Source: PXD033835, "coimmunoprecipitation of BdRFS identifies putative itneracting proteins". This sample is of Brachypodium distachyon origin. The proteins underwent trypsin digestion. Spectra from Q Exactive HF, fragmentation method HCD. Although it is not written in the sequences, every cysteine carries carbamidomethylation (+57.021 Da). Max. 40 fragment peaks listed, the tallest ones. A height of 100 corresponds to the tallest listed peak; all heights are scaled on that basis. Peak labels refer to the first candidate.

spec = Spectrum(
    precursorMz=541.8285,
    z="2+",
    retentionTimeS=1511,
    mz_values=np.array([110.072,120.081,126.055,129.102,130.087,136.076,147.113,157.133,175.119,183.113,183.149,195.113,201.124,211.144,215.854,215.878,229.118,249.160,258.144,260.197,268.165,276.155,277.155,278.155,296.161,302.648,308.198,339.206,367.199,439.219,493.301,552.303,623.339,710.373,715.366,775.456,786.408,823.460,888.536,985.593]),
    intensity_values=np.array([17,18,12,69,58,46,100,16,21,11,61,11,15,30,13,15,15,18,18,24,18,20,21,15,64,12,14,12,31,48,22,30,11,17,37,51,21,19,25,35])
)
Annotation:
147.113: y1 +K
260.197: y2 +L
775.456: y7
888.536: y8 +L
985.593: y9 +P
493.301: y9 2+
195.113: b2 +PP
308.198: b3 +L
623.339: b6 +SVE
710.373: b7 +S
823.460: b8 +L
129.102: y1-H2O
130.087: y1-NH3
Match: PPLSVESLLK 99%
Formula: C50H87N11O15
Mass error: +3.8 ppm
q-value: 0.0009
Termini: one end was not made by the enzyme
Order not fixed by the main ion series: S4-E6